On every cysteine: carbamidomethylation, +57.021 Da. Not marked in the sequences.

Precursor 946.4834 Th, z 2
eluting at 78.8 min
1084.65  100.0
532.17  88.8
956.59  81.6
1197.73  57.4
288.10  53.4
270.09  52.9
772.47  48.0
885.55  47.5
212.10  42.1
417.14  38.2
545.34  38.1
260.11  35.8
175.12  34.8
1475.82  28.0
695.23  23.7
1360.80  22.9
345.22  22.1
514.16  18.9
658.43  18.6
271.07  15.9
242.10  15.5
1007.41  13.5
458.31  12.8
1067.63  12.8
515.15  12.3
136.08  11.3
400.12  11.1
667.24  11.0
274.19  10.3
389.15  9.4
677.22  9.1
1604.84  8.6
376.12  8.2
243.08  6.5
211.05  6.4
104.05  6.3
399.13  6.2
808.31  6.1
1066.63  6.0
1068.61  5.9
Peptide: (+26.02)-NM(+15.99)EDYLQALNISLAVR, probability 70%
Explained peaks: 1084.65 (y10) | 532.17 (b4) | 956.59 (y9) | 1197.73 (y11) | 288.10 (b2) | 270.09 (b2-H2O) | 772.47 (y7) | 885.55 (y8) | 417.14 (b3) | 545.34 (y5) | 260.11 (a2) | 175.12 (y1) | 1475.82 (y13) | 695.23 (b5) | 1360.80 (y12) | 345.22 (y3) | 514.16 (b4-H2O) | 658.43 (y6) | 271.07 (b2-NH3) | 1007.41 (b8) | 458.31 (y4) | 1067.63 (y10-NH3) | 515.15 (b4-NH3) | 136.08 (Y immonium) | 400.12 (b3-NH3) | 667.24 (a5) | 274.19 (y2) | 389.15 (a3) | 677.22 (b5-H2O) | 104.05 (M immonium) | 399.13 (b3-H2O) | 808.31 (b6) | 1066.63 (y10-H2O)

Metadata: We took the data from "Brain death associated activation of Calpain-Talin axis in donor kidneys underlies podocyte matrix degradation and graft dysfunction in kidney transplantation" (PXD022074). The sample was taken from Homo sapiens. Experimental condition: run type: fraction series; material: kidney cortex biopsy, pooled; fraction: gel slice 22. Proteolysis: trypsin. Run on Q Exactive HF.